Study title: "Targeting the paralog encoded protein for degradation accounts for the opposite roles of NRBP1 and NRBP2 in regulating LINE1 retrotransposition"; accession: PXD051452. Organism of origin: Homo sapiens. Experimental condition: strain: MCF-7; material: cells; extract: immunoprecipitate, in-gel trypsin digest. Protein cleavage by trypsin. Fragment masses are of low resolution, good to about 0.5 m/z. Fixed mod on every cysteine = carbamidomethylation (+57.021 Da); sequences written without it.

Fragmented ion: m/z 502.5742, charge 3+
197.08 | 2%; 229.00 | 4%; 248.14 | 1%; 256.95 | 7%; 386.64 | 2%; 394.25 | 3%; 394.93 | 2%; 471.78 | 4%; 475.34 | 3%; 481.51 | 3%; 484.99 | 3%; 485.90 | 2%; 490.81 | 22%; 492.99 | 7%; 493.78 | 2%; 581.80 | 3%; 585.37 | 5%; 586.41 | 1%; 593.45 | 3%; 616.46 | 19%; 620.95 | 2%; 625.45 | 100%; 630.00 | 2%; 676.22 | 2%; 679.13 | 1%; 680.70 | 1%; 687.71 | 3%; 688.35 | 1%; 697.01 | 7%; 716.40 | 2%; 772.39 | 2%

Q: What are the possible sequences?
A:
  LE[+14.0157]SGM[+15.9949]QNMSIHTK: 85%

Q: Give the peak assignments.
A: y11^2 = 625.45, y11-H2O^2 = 616.46, y12^2 = 697.01, y5 = 585.37, y10^2 = 581.80, y6 = 716.40, y5 M+1 = 586.41